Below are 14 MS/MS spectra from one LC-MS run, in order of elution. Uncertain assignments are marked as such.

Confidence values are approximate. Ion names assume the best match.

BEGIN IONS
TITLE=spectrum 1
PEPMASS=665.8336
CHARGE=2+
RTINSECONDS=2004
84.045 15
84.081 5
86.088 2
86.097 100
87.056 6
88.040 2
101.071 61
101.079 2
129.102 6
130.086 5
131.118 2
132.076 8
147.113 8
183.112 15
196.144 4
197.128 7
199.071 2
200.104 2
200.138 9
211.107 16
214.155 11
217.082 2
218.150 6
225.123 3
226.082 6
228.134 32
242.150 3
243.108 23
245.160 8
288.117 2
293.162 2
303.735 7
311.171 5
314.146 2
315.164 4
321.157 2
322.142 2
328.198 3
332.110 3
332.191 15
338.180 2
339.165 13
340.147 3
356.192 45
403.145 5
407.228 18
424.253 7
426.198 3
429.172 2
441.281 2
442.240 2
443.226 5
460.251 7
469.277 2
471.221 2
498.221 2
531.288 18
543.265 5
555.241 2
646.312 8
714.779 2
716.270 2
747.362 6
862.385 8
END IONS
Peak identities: y1 +K 147.113, y2 +A 218.150, y3 +N 332.191, y4 +Q 460.251, y5 +A 531.288, y6 +D 646.312, y7 +T 747.362, y8 +D 862.385, b2 +LN 228.134, b3 +Q 356.192, b4 +I 469.277, y1-18 129.102, y1-17 130.086, y3-17 315.164, y4-18 442.240, y4-17 443.226, y10-18^2 543.265, b2-17 211.107, b3-18 338.180, b3-17 339.165, a2 200.138, a3 328.198, a4 441.281, internal DT-18 199.071, internal AQ 200.104, internal QI-28 214.155, internal DT 217.082, internal QI 242.150, internal NQ 243.108, internal TDA 288.117, internal AQN 314.146, internal DTD 332.110, internal DTDA 403.145, internal DAQN 429.172, internal NQID 471.221, Q-17 immonium 84.045, K-17 immonium 84.081, L/I immonium 86.097, N immonium 87.056, D immonium 88.040, Q immonium 101.071
ID: LNQIDTDAQNAK, 0.99

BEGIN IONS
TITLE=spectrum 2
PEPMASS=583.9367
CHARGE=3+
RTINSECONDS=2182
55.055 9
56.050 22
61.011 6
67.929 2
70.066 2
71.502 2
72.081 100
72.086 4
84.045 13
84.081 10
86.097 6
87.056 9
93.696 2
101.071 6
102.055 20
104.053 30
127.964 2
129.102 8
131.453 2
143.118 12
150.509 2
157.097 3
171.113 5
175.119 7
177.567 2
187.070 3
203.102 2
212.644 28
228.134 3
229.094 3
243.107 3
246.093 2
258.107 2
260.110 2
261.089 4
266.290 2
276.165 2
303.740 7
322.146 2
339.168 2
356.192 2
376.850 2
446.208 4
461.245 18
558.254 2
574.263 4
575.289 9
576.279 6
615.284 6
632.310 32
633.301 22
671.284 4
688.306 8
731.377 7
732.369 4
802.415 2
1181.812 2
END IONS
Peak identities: y1 +R 175.119, y2 +T 276.165, y4 +GQ 461.245, y5 +N 575.289, y6 +G 632.310, y7 +V 731.377, y8 +A 802.415, b4 446.208, b5 +Q 574.263, b6 +N 688.306, y6-17 615.284, b6-17 671.284, internal VG-28 129.102, internal AV-28 143.118, internal VG 157.097, internal AV 171.113, internal GE 187.070, internal AVG 228.134, internal GNG 229.094, internal QN 243.107, internal EM 261.089, V immonium 72.081, E-18 immonium 84.045, K-17 immonium 84.081, N immonium 87.056, Q immonium 101.071, E immonium 102.055, M immonium 104.053
ID: KGEMQNMEAVGNGQTR, 0.99

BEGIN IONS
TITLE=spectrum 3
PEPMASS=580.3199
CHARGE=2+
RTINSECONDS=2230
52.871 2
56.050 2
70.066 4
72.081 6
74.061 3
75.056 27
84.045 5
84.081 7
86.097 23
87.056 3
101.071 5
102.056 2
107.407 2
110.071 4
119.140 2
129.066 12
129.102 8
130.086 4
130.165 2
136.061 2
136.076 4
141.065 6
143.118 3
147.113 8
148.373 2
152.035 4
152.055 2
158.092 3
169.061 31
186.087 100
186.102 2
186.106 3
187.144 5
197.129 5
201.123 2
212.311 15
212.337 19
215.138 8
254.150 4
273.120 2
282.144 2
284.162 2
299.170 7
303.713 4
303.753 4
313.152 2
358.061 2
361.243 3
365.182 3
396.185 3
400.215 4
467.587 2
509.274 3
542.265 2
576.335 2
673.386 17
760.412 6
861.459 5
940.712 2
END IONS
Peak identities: y1 +K 147.113, y3 +TI 361.243, y6 +GGT 576.335, y7 +P 673.386, y8 +S 760.412, y9 +T 861.459, b2 +GQ 186.087, b3 +I 299.170, b4 +T 400.215, y1-18 129.102, y1-17 130.086, b2-17 169.061, b3-17 282.144, a2 158.092, internal IT-28 187.144, internal IT-18 197.129, internal IT 215.138, internal PGGT 313.152, P immonium 70.066, T immonium 74.061, Q-17 immonium 84.045, K-17 immonium 84.081, L/I immonium 86.097, Q immonium 101.071
ID: GQITSPGGTTIK, 0.99

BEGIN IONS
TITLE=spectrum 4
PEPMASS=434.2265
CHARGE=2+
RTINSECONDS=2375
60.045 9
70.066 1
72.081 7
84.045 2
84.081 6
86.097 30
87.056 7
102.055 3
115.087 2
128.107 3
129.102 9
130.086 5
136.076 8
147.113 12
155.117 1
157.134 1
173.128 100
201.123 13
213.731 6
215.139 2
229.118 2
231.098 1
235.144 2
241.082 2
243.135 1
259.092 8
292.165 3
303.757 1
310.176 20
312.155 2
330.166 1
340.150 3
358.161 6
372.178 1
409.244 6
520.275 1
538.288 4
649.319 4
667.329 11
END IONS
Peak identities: y1 +K 147.113, y2 +Y 310.176, y3 +V 409.244, y4 +E 538.288, y5 +E 667.329, b2 +SL 201.123, b3 +E 330.166, y1-18 129.102, y1-17 130.086, y2-18 292.165, y4-18 520.275, y5-18 649.319, b3-18 312.155, a1 60.045, a2 173.128, internal LE-28 215.139, internal EV 229.118, internal EE-28 231.098, internal EE-18 241.082, internal LE 243.135, internal EE 259.092, internal EEV-18 340.150, internal EEV 358.161, internal LEE 372.178, V immonium 72.081, E-18 immonium 84.045, K-17 immonium 84.081, L/I immonium 86.097, E immonium 102.055, Y immonium 136.076
ID: SLEEVYK, 0.99

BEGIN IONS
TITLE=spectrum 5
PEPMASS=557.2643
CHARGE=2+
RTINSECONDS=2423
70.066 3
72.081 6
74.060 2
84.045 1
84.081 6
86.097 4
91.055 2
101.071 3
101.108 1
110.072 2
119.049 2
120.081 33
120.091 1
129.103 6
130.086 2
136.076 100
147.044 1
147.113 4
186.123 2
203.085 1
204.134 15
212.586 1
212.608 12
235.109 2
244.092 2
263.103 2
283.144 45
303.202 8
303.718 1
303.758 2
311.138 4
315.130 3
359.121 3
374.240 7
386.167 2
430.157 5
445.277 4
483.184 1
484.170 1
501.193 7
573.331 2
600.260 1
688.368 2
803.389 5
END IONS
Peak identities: y1 +K 147.113, y2 +G 204.134, y3 +V 303.202, y4 +A 374.240, y5 +A 445.277, y6 +Q 573.331, y7 +D 688.368, y8 +D 803.389, b2 +YF 311.138, y1-18 129.103, y1-17 130.086, y2-18 186.123, a2 283.144, internal FD-28 235.109, internal DQ 244.092, internal FD 263.103, internal DQA 315.130, internal DDQ 359.121, internal DQAA 386.167, internal DDQA 430.157, V immonium 72.081, Q-17 immonium 84.045, K-17 immonium 84.081, Q immonium 101.071, K immonium 101.108, F immonium 120.081, Y immonium 136.076
ID: YFDDQAAVGK, 0.99

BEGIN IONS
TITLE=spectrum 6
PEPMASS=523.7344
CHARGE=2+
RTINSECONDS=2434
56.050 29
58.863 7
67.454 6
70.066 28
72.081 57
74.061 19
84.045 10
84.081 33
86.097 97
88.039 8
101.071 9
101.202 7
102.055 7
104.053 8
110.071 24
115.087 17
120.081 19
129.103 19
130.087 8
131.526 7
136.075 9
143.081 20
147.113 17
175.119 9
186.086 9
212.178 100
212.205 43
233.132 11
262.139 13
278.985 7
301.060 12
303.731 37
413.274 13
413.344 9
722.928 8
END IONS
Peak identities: y1 +K 147.113, y2 +D 262.139, b2 +AA 143.081, y1-18 129.103, y1-17 130.087, a2 115.087, Q-17 immonium 84.045, K-17 immonium 84.081, D immonium 88.039, Q immonium 101.071, M immonium 104.053, F immonium 120.081, Y immonium 136.075
ID: AAM(ox)GQYFDK, 0.90

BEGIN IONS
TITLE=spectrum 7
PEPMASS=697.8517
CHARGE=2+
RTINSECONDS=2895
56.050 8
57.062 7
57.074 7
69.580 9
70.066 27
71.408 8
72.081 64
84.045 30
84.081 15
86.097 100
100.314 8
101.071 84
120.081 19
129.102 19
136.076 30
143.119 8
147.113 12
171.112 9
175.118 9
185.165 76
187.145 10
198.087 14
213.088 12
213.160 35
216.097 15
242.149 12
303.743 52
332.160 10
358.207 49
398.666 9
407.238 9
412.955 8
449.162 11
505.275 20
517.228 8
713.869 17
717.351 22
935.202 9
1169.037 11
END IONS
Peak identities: y1 +K 147.113, y3 +PN 358.207, y4 +F 505.275, y6 +PD 717.351, b2 +VL 213.160, y1-18 129.102, a2 185.165, internal QS-18 198.087, internal PD 213.088, internal QS 216.097, internal LQ 242.149, P immonium 70.066, V immonium 72.081, Q-17 immonium 84.045, K-17 immonium 84.081, L/I immonium 86.097, Q immonium 101.071, F immonium 120.081, Y immonium 136.076
ID: VLQSYSPDFPNK, 0.90

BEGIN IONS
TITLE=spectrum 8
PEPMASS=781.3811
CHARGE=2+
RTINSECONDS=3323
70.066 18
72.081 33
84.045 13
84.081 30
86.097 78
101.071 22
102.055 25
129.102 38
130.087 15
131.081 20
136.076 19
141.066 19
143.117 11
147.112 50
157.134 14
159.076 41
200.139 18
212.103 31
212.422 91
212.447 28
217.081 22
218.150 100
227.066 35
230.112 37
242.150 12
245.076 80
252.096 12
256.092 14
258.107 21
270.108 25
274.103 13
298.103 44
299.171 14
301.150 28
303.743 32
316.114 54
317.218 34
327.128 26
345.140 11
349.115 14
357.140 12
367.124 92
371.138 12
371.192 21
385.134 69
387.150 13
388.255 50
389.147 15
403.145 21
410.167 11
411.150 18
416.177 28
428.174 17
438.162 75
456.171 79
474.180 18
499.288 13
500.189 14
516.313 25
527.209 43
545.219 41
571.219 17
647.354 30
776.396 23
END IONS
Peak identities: y1 +K 147.112, y2 +A 218.150, y3 +V 317.218, y4 +A 388.255, y5 +Q 516.313, y6 +M 647.354, y7 +E 776.396, b2 +ED 245.076, b3 +A 316.114, b4 +S 403.145, b5 +A 474.180, b6 +A 545.219, y1-18 129.102, y1-17 130.087, y2-18 200.139, y5-17 499.288, b2-18 227.066, b3-18 298.103, b4-18 385.134, b5-18 456.171, b6-18 527.209, a1 102.055, a2 217.081, internal AS-28 131.081, internal AS-18 141.066, internal AS 159.076, internal ASA-18 212.103, internal ASA 230.112, internal IQ 242.150, internal DAS-18 256.092, internal QE 258.107, internal DAS 274.103, internal QAV 299.171, internal ASAA 301.150, internal DASA 345.140, internal QEM-18 371.138, internal IQE 371.192, internal QEM 389.147, V immonium 72.081, E-18 immonium 84.045, K-17 immonium 84.081, L/I immonium 86.097, Q immonium 101.071
ID: EDASAAIQEMQAVAK, 0.99

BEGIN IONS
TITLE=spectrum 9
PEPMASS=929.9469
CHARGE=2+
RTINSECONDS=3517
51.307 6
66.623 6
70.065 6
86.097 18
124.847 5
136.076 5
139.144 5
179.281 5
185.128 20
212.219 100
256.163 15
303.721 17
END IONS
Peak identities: b2 +AI 185.128, b3 +A 256.163, L/I immonium 86.097
ID: AIAMGGNAVM(ox)LGSMFSGTK, 0.30; else AIAMGGNAVMLGSM(ox)FSGTK, 0.20; else AIAM(ox)GGNAVMLGSMFSGTK, 0.05

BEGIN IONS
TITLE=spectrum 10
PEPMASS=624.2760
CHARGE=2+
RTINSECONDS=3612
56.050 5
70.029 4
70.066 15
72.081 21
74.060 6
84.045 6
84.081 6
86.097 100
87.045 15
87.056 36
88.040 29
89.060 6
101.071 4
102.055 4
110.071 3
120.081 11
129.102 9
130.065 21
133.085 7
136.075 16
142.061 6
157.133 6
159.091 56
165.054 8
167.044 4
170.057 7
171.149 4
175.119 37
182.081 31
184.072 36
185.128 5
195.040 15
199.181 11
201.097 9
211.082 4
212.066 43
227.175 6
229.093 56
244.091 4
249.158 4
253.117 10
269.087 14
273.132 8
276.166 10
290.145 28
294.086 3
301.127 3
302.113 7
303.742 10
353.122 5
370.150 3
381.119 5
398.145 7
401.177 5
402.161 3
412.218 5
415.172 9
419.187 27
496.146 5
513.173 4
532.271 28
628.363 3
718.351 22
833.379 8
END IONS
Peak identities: y1 +R 175.119, y2 +D 290.145, y3 +E 419.187, y4 +L 532.271, y5 +W 718.351, y6 +D 833.379, b2 +NN 229.093, b3 +W 415.172, y3-18 401.177, y3-17 402.161, b2-18 211.082, b2-17 212.066, b3-17 398.145, b4-17 513.173, a1 87.056, a2 201.097, internal NW-28 273.132, internal NW 301.127, internal WD 302.113, E-18 immonium 84.045, L/I immonium 86.097, D immonium 88.040, E immonium 102.055, W immonium 159.091
ID: NNWDWLEDR, 0.99

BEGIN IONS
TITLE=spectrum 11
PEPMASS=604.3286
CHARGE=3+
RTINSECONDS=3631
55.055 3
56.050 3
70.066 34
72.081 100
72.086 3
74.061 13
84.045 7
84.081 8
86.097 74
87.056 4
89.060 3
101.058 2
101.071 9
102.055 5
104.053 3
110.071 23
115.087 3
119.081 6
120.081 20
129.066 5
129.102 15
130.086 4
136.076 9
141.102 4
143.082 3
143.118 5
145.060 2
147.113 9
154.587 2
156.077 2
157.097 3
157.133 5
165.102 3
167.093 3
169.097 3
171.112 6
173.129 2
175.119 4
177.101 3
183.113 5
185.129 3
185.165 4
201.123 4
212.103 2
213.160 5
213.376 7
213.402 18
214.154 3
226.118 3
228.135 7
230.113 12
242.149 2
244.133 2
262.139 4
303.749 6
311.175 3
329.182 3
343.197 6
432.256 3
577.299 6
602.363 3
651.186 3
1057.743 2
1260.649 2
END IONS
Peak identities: y1 +K 147.113, y1^2 74.061, y2 +D 262.139, y3^2 +A 167.093, y5 +PF 577.299, b2 +AG 129.066, b3 +V 228.135, b4 +T 329.182, y1-18 129.102, y1-17 130.086, b4-18 311.175, a2 101.071, internal GV 157.097, internal VT-28 173.129, internal VT-18 183.113, internal LV-28 185.165, internal VT 201.123, internal TQ-18 212.103, internal LV 213.160, internal QL-28 214.154, internal TQ 230.113, internal QL 242.149, internal TQL 343.197, P immonium 70.066, V immonium 72.081, Q-17 immonium 84.045, K-17 immonium 84.081, L/I immonium 86.097, H immonium 110.071, F immonium 120.081
ID: AGVTQLVVTHDLPFADK, 0.90

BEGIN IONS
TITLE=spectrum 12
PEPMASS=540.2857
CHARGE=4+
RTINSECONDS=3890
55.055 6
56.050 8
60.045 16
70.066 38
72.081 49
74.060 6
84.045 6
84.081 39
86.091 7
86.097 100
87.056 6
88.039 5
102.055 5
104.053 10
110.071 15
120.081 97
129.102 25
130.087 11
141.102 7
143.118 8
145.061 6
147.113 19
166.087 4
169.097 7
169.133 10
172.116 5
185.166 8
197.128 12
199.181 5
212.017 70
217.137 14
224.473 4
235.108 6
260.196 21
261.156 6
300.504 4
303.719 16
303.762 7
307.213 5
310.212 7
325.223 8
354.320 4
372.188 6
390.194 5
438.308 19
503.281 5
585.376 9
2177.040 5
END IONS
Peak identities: y1 +K 147.113, y1^2 74.060, y2 +L 260.196, b3 +KPV 325.223, b4 +I 438.308, b5 +F 585.376, y1-18 129.102, y1-17 130.087, b3-18 307.213, internal SG 145.061, internal PV-28 169.133, internal PV 197.128, internal FS 235.108, internal PVI 310.212, S immonium 60.045, P immonium 70.066, V immonium 72.081, E-18 immonium 84.045, K-17 immonium 84.081, L/I immonium 86.097, N immonium 87.056, D immonium 88.039, E immonium 102.055, H immonium 110.071, F immonium 120.081
ID: KPVIFSGDFNVAHEEIDLK, 0.90

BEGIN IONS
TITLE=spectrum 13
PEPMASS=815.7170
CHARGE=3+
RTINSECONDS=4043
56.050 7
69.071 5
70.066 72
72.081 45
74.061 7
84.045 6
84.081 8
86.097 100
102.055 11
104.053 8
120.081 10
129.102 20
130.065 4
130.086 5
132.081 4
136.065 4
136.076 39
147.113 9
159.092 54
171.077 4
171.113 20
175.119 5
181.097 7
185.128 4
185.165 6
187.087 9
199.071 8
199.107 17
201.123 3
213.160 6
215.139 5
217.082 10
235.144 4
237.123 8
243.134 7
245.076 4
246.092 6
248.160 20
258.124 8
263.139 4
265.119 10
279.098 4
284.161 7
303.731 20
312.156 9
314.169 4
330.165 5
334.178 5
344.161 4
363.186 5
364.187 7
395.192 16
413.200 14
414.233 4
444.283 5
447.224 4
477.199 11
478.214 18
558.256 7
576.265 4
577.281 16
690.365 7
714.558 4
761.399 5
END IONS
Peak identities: y1 +K 147.113, y1^2 74.061, y2 +T 248.160, y3 +D 363.186, y4 +D 478.214, y5 +V 577.281, y6 +L 690.365, y7 +A 761.399, b2 +ES 217.082, b3 +I 330.165, y1-18 129.102, y1-17 130.086, b2-18 199.071, b3-18 312.156, b4-18 413.200, b5-18 576.265, a1 102.055, internal VA 171.113, internal PT-18 181.097, internal AL 185.128, internal LV-28 185.165, internal PT 199.107, internal SI 201.123, internal LV 213.160, internal IT 215.139, internal YV-28 235.144, internal TY-28 237.123, internal DE 245.076, internal AW 258.124, internal YV 263.139, internal TY 265.119, internal YD 279.098, internal EAL 314.169, internal YVA 334.178, internal TYV 364.187, internal PTYD 477.199, P immonium 70.066, V immonium 72.081, E-18 immonium 84.045, K-17 immonium 84.081, L/I immonium 86.097, Y immonium 136.076, W immonium 159.092
ID: ESITYVAWPTYDEEALVDDTK, 0.90

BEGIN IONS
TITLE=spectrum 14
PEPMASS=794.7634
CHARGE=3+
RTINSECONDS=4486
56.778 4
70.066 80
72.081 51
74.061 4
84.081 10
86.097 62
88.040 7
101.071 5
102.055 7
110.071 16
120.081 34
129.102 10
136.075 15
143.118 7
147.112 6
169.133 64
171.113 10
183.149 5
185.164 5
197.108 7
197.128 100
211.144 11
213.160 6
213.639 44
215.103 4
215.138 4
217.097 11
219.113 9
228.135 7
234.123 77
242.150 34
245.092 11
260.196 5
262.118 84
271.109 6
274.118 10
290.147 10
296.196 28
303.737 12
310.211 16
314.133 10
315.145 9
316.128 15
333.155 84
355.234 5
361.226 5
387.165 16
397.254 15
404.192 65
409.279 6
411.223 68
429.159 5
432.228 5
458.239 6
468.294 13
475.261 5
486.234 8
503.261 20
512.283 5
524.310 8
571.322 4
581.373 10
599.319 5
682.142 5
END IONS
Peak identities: y1 +K 147.112, y1^2 74.061, y2 +L 260.196, y3 +H 397.254, y4 +A 468.294, y5 +I 581.373, b2 +NF 262.118, b3 +A 333.155, b4 +A 404.192, b5 +V 503.261, y1-18 129.102, b2-17 245.092, b3-18 315.145, b3-17 316.128, b4-17 387.165, b5-17 486.234, b6-17 599.319, a2 234.123, internal AV-28 143.118, internal PV-28 169.133, internal AV 171.113, internal LP-28 183.149, internal VL-28 185.164, internal PV 197.128, internal LP 211.144, internal VL 213.160, internal VD 215.103, internal FA 219.113, internal AAV 242.150, internal FAA 290.147, internal PVV 296.196, internal VLP 310.211, internal DPT 314.133, internal AAVL 355.234, internal VLPV 409.279, internal PVVD 411.223, internal DPTD 429.159, P immonium 70.066, V immonium 72.081, K-17 immonium 84.081, L/I immonium 86.097, D immonium 88.040, E immonium 102.055, H immonium 110.071, F immonium 120.081, Y immonium 136.075
ID: NFAAVLPVVDPTDYEAVIAHLK, 0.90

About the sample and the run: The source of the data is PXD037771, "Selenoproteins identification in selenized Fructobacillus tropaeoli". The sample analysed here came from Fructobacillus tropaeoli. Cell-free extract separated by SEC (Superdex 200) with ICP-MS detection of Se; main peak collected, reduced (DTT), alkylated (iodoacetamide), trypsin digested on filter; nanoLC C18 90 min gradient, Q Exactive HF MS/MS. The proteins underwent trypsin digestion. Measured on Q Exactive HF (HCD).